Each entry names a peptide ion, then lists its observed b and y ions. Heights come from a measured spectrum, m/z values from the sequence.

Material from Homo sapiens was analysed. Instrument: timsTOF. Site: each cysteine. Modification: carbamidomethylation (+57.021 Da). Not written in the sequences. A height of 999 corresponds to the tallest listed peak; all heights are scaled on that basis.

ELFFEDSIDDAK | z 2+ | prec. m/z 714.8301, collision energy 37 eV
243.134; 740 = b2
448.204; 353 = y4
648.320; 282 = y6
763.347; 588 = y7
868.372; 247 = b7
892.389; 999 = y8
1039.458; 505 = y9
1186.526; 423 = y10

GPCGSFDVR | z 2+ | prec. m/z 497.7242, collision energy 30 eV
274.187; 807 = y2
315.112; 366 = b3
372.134; 274 = b4
389.214; 345 = y3
536.283; 199 = y4
623.315; 316 = y5
680.336; 999 = y6
840.367; 761 = y7

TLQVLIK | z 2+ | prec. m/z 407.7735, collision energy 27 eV
260.197; 368 = y2
373.281; 527 = y3
442.266; 398 = b4
472.349; 306 = y4
600.408; 999 = y5
713.492; 509 = y6

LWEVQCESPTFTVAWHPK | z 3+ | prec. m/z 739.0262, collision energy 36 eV
244.166; 711 = y2
300.171; 351 = b2
381.224; 702 = y3
429.213; 945 = b3
528.282; 765 = b4
567.304; 675 = y4
592.317; 468 = y10 2+
635.833; 684 = y11 2+
638.341; 837 = y5
737.409; 594 = y6
780.369; 81 = y13 2+
816.371; 261 = b6
838.457; 999 = y7
893.933; 846 = y15 2+
945.413; 468 = b7
958.454; 603 = y16 2+
985.525; 216 = y8
1032.446; 234 = b8
1051.494; 504 = y17 2+
1183.626; 468 = y10
1270.658; 216 = y11

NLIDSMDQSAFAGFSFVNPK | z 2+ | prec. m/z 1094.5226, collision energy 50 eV
228.134; 458 = b2
244.166; 261 = y2
341.218; 738 = b3
358.208; 812 = y3
456.245; 794 = b4
457.277; 467 = y4
543.277; 906 = b5
604.345; 681 = y5
674.318; 747 = b6
691.377; 523 = y6
789.345; 84 = b7
895.467; 784 = y8
917.403; 486 = b8
966.504; 504 = y9
1004.435; 336 = b9
1113.573; 514 = y10
1184.610; 654 = y11
1222.541; 616 = b11
1271.642; 467 = y12
1399.700; 486 = y13
1497.668; 999 = b14

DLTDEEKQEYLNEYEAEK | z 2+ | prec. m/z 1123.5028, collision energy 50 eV
229.118; 999 = b2
347.193; 688 = y3
476.235; 985 = y4
574.235; 985 = b5
703.278; 607 = b6
831.373; 500 = b7
882.384; 580 = y7
959.432; 770 = b8
1158.531; 621 = y9
1251.538; 122 = b10